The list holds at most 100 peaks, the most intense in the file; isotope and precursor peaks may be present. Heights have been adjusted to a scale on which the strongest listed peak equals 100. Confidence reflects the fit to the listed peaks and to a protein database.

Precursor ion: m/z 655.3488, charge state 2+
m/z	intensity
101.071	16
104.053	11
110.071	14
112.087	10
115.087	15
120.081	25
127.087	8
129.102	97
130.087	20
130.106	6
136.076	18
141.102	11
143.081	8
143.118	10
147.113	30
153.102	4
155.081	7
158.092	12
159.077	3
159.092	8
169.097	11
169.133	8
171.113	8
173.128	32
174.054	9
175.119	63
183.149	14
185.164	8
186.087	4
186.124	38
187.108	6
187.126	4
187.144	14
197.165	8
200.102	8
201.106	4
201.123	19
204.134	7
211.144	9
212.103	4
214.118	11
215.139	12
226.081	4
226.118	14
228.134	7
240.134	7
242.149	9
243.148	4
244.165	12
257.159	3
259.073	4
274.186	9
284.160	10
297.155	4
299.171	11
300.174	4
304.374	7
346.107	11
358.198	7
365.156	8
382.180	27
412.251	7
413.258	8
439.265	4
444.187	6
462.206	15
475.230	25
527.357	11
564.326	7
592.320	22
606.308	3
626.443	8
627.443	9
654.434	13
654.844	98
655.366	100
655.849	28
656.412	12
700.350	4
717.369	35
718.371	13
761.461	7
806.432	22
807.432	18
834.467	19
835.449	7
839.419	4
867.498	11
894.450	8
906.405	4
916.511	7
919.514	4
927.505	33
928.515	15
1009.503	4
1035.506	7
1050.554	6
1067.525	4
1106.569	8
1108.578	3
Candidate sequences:
1. KMMLTVSDVTGK (0.90)
Calculated monoisotopic mass: 1308.6781 Da
Intensity explained: 20%
Bond coverage: 6 of 11
Protein match: Cation-transporting P-type ATPase C-terminal domain-containing protein (PCOR1329_LOCUS10785, A0ABN9QFA7)
Neutral mass: 1308.683 Da
Order not fixed by the main ion series: K1-M2, T5-V6, S7-T10
Labelled peaks:
ion	m/z
imm(M)	104.05
y1-18	129.10
y1-17	130.09
y1-18 13C	130.11
y1	147.11
y2-18	186.12
y2-17	187.11
y2-18 13C	187.13
y2	204.13
y6	606.31
y8	806.43
y8 13C	807.43
y9	919.51
y10	1050.55
b10	1106.57

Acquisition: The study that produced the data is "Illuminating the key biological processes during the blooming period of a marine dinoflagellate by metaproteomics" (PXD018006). Sample source (organism): Prorocentrum donghaiense. The sample: material: cells (field phytoplankton); setting: coastal sea, dinoflagellate bloom area; extract: tryptic peptides, high-pH reversed-phase fraction. Enzymatic digestion was performed using trypsin. Acquired on Q Exactive HF with HCD.